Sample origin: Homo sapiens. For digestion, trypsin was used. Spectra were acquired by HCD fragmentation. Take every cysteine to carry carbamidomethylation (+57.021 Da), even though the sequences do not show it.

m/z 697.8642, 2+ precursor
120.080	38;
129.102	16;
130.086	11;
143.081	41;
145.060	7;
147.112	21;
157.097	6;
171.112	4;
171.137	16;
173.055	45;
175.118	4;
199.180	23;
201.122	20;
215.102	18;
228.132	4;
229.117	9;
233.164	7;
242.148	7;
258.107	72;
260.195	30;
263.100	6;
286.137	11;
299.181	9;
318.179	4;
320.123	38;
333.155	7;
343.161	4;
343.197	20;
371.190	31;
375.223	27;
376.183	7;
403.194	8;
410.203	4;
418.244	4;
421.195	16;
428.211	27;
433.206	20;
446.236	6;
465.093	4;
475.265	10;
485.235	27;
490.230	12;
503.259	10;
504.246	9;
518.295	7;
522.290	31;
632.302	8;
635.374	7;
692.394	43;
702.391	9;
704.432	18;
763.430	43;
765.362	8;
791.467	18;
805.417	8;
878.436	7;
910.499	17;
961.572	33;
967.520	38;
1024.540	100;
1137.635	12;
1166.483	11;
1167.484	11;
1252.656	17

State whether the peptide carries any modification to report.
Yes. Modification entry: carbamylation on the N-terminus.

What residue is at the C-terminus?
Lysine, symbol K.

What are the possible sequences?
(carb)-VDLGGFAGLFDLK (confident, 99%)

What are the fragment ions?
| m/z | ion |
|---|---|
| 120.080 | imm. F |
| 129.102 | y1-H2O |
| 130.086 | y1-NH3 |
| 143.081 | b1 |
| 147.112 | y1 |
| 171.112 | internal LG |
| 201.122 | internal DL-CO |
| 228.132 | internal LGG |
| 229.117 | internal DL |
| 242.148 | internal AGL |
| 258.107 | b2 |
| 260.195 | y2 |
| 263.100 | internal FD |
| 286.137 | internal DLG |
| 318.179 | internal GLF |
| 333.155 | internal GGFA |
| 343.161 | internal DLGG |
| 343.197 | a3 |
| 371.190 | b3 |
| 375.223 | y3 |
| 376.183 | internal LFD |
| 410.203 | b4-H2O |
| 428.211 | b4 |
| 433.206 | internal GLFD |
| 485.235 | b5 |
| 522.290 | y4 |
| 632.302 | b6 |
| 635.374 | y5 |
| 692.394 | y6 |
| 763.430 | y7 |
| 910.499 | y8 |
| 967.520 | y9 |
| 1024.540 | y10 |
| 1137.635 | y11 |
| 1252.656 | y12 |

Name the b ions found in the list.
b1, b2, b3, b4, b5 and b6.

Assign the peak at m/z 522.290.
The signal at m/z 522.290 is annotated y4: the last 4 residues (FDLK), charge 1+.

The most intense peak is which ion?
The m/z 1024.540 peak is y10, meaning the last 10 residues (GGFAGLFDLK), charge 1+.